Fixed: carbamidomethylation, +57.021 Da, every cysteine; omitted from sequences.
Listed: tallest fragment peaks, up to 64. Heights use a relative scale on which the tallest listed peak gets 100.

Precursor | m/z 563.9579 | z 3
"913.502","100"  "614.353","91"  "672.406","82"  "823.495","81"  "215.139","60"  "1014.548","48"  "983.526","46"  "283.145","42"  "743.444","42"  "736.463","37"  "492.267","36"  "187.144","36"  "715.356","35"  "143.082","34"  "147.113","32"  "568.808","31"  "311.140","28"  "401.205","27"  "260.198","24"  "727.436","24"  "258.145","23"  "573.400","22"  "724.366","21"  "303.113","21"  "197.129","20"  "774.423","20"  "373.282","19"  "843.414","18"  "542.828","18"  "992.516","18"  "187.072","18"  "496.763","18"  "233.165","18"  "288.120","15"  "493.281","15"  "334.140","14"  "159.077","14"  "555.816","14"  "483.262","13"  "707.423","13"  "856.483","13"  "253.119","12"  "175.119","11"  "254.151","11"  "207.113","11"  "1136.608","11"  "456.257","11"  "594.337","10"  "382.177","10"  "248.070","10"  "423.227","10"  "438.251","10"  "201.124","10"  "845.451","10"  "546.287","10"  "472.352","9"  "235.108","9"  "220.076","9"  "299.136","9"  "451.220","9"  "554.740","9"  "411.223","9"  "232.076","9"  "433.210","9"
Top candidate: EIGGNNIFADGKVEAR
Confidence: 0.90
Other contenders: none
Modifications: none | Molecular formula: C72H116N22O25 | Matched intensity: 10% | Observed mass: 1688.852 Da
Fragment ions: 175.119 [y1]; 215.139 [a2]; 423.227 [y8 2+]; 456.257 [y4-H2O]; 496.763 [y9 2+]; 724.366 [y14 2+]; 845.451 [y8]; 992.516 [y9]

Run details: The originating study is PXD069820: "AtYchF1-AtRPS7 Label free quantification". The material is from Arabidopsis thaliana. The sample: material: whole seedlings; time: 11 days old. Cleavage enzyme: trypsin. Fragmentation was carried out by HCD, with Orbitrap Fusion Lumos as the instrument.